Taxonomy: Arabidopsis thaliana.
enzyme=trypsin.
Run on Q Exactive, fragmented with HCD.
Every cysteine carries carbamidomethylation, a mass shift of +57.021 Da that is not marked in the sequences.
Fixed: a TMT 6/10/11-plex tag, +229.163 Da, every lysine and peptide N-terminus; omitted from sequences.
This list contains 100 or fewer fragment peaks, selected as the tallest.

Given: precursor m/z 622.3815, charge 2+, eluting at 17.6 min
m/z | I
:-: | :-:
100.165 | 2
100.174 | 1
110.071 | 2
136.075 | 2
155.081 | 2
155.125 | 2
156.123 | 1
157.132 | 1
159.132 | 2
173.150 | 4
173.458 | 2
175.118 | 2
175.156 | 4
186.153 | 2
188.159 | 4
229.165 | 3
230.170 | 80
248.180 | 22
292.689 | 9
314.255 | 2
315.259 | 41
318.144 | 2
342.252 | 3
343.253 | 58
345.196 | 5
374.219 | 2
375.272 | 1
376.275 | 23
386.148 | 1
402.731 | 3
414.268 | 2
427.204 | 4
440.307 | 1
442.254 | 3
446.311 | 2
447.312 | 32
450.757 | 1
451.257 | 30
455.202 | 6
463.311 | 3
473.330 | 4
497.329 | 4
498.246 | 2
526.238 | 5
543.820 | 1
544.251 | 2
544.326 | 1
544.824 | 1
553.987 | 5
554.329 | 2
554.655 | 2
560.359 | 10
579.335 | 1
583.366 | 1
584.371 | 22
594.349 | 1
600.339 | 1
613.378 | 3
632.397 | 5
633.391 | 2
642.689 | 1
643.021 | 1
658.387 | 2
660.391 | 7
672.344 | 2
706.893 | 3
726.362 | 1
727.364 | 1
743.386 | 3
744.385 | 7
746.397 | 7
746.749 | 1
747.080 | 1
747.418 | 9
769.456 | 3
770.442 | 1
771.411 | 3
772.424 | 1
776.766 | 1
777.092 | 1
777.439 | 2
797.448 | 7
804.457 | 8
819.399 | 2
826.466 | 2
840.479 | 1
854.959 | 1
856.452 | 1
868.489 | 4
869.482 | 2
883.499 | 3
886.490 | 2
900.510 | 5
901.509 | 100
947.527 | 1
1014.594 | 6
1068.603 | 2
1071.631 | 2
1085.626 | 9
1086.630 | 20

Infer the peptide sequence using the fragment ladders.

Precursor at m/z 622.3815 and 2+, hence neutral mass 1242.748 Da.

Reading the y ions from the C-terminus, with water plus a proton (19.018) as the start:
y1 376.275: +357.257 = K(+229.16)
y2 447.312: +71.037 = A
y3 584.371: +137.059 = H
y5 804.457: +220.086 = a gap that may be G + Y (this step gives no order)
y6 901.509: +97.052 = P
Step from the last y ion to MH+: 342.25 = L/I with the terminal +229.16

The b series goes from the N-terminus, and its starting value is a proton (1.007):
b1 343.253: +342.246 = L/I with the terminal +229.16
b2 440.307: +97.054 = P
b3 497.329: +57.022 = G
b4 660.391: +163.062 = Y
b5 797.448: +137.057 = H
b6 868.489: +71.041 = A
Between the last b ion and the whole peptide (MH+ - H2O): 357.26 = K(+229.16)

The spectrum is assigned to LPGYHAK, calculated mass 1242.749 Da. These steps cannot tell L from I.

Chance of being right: 0.98
Explained peaks: 376.28 y1; 447.31 y2; 584.37 y3; 374.22 y4++; 804.46 y5; 402.73 y5++; 901.51 y6; 451.26 y6++; 343.25 b1; 440.31 b2; 497.33 b3; 660.39 b4; 797.45 b5; 868.49 b6; 315.26 a1; 632.40 a4; 769.46 a5; 613.38 precursor-H2O++; 155.08 PG internal; 318.14 PGY internal; 455.20 PGYH internal; 526.24 PGYHA internal; 110.07 immonium H; 136.08 immonium Y; 230.17 tag ion